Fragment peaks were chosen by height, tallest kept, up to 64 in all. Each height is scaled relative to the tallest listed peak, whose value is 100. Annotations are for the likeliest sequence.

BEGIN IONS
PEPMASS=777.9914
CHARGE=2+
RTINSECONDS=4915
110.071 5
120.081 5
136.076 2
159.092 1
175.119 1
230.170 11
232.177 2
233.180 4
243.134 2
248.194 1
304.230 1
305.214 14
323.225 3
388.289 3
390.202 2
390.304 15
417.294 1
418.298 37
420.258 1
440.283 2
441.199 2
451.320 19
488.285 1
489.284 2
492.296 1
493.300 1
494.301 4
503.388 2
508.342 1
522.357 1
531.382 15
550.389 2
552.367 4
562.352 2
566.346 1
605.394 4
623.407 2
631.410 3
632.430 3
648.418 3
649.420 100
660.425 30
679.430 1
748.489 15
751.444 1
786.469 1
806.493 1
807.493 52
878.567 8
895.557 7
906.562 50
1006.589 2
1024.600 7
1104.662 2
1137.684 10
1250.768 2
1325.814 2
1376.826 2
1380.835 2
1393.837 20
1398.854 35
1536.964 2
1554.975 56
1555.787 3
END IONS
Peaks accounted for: y(3)+ 649.420 | precursor+ 1554.975 | b(4)+ 807.493 | b(5)+ 906.562 | b(1)+ 418.298 | b(3)+ 660.425 | y(1)+ 451.320 | b(2)+ 531.382 | a(1)+ 390.304 | y(4)+ 748.489 | tag ion 305.214 | y(7)+ 1137.684 | a(5)+ 878.567 | y(6)+ 1024.600 | y(5)+ 895.557 | imm(F) 120.081 | y(2)+ 552.367 | y(3)-H2O+ 631.410 | a(3)+ 632.430 | int. IEF 390.202 | int. IE 243.134 | y(6)-H2O+ 1006.589 | a(2)+ 503.388 | b(7)+ 1104.662
Plausible peptides: {"(+304.21)-IIEFVPTK(+304.21)": 0.99}
Chemical formula: C62[13C]14H125N11[15N]4O18 | Mass error: +0.3 ppm | Bond coverage: 7 of 7 | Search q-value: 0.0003 | Protein: Acetyl-CoA carboxylase 1 (Acaca, P11497) | Species: Rattus norvegicus | Neutral mass: 1553.968 Da | Residues the ladder does not order: none

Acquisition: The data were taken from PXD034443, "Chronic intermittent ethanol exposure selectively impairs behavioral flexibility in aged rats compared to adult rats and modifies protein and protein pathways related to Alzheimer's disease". The analysed material came from Rattus norvegicus. Sample details: material: hippocampus; time: young adult (8 weeks old at start); tmt mix: ethanol gavage and water gavage rats; fraction: 15. The peptides come from proteins digested with trypsin. MS instrument: Q Exactive HF.